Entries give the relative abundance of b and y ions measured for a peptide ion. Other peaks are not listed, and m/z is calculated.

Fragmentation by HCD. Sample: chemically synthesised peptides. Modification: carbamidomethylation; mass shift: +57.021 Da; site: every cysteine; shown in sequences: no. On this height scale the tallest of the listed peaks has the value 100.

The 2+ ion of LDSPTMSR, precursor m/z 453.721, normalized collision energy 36
175.119 / 24.0 y1
229.118 / 53.0 b2
262.151 / 16.0 y2
296.150 / 30.0 y5++
316.150 / 7.0 b3
393.191 / 31.0 y3
494.239 / 68.0 y4
591.292 / 72.0 y5
678.324 / 100.0 y6
793.351 / 41.0 y7

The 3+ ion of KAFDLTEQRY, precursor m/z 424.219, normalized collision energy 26
182.081 / 14.0 y1
200.139 / 1.0 b2
231.621 / 1.0 b4++
298.145 / 2.0 y4++
338.182 / 8.0 y2
338.687 / 3.0 b6++
347.208 / 5.0 b3
348.669 / 9.0 y5++
462.235 / 62.0 b4
466.241 / 76.0 y3
467.237 / 15.0 b8++
545.288 / 3.0 b9++
575.319 / 56.0 b5
595.283 / 100.0 y4
676.366 / 10.0 b6
696.331 / 36.0 y5
805.409 / 2.0 b7

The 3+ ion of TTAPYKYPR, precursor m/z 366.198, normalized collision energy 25
203.103 / 7.0 b2
218.121 / 1.0 y3++
272.172 / 15.0 y2
282.169 / 2.0 y4++
363.700 / 5.0 y5++
412.227 / 100.0 y6++
435.235 / 23.0 y3
447.745 / 45.0 y7++
498.269 / 21.0 y8++
563.330 / 22.0 y4
726.393 / 21.0 y5
823.446 / 17.0 y6

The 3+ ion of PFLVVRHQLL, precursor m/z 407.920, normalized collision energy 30
132.102 / 57.8 y1
245.128 / 84.5 b2
245.186 / 45.1 y2
356.729 / 18.3 b6++
358.213 / 42.3 b3
425.258 / 100.0 b7++
432.774 / 18.3 y7++
457.281 / 12.7 b4
489.288 / 98.6 b8++
545.830 / 9.9 b9++
562.851 / 31.0 y9++
666.405 / 18.3 y5
712.450 / 38.0 b6
765.473 / 40.8 y6
849.509 / 43.7 b7
864.541 / 57.8 y7

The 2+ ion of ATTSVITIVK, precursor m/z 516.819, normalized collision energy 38
147.113 / 78.0 y1
173.092 / 68.1 b2
246.181 / 92.3 y2
359.265 / 41.7 y3
361.172 / 1.1 b4
460.313 / 95.6 y4
573.397 / 100.0 y5
672.465 / 54.9 y6
759.497 / 68.1 y7
860.545 / 37.4 y8
961.593 / 2.2 y9